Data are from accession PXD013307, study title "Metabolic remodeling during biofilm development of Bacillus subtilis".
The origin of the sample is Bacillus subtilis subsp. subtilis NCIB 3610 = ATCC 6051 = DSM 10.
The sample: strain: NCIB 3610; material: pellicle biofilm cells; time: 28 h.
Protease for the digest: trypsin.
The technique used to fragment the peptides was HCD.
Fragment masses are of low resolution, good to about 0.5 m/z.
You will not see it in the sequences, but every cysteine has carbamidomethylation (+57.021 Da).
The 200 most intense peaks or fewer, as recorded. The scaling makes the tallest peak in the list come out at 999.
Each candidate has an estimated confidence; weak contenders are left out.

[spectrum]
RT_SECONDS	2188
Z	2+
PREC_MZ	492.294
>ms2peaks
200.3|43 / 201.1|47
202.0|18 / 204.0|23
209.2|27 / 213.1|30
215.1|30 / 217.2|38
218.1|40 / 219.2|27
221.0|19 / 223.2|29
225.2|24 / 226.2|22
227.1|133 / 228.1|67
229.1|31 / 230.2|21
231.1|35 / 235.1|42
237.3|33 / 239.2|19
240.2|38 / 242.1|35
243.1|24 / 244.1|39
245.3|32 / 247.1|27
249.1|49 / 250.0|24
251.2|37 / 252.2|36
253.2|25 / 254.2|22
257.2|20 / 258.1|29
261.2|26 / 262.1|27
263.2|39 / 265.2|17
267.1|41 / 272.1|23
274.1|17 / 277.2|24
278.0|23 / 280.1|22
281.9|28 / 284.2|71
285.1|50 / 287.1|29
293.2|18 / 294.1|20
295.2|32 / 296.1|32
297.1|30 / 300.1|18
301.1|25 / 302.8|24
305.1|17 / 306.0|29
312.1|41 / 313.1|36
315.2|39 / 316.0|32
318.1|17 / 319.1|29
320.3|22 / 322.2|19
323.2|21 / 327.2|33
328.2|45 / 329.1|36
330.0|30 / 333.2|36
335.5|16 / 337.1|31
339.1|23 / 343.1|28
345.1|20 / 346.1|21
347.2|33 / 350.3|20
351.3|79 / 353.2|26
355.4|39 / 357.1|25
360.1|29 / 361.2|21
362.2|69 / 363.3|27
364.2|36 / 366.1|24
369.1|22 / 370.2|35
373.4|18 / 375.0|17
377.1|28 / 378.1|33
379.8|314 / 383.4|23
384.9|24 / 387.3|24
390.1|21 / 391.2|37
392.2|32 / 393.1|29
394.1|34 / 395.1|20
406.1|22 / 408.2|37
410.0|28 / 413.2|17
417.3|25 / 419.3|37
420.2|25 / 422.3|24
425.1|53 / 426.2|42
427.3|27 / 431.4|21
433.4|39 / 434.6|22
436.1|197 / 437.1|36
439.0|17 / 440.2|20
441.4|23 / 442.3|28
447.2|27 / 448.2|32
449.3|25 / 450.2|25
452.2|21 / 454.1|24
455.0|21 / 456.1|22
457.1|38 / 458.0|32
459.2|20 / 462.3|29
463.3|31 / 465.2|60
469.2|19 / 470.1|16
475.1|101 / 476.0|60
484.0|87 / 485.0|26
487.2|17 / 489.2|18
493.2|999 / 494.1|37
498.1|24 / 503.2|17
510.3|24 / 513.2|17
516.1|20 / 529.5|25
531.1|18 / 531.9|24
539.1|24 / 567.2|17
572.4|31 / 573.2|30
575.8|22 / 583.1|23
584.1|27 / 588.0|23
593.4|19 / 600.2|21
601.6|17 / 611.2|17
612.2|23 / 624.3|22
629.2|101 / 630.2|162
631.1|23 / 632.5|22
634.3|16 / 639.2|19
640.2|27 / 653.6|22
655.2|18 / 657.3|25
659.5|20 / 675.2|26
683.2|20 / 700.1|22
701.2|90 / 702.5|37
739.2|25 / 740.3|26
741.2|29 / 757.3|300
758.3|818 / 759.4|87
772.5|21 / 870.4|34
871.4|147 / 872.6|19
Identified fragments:
* 757.3 = y7+
* 436.1 = y8++
* 227.1 = b2+
* 629.2 = y5+
* 484.0 = prec-NH3++
* 284.2 = b3+
* 425.1 = y3+
Top hit: LLGAGFLHR (0.99)
Monoisotopic mass: 982.5712 Da
Explained intensity: 11%
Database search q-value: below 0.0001
Protein: Uncharacterized HTH-type transcriptional regulator YhjH (yhjH, Q796S4)
Position in protein: 89-97
Organism: Bacillus subtilis
Residues the ladder does not order: G5-F6, L7-R9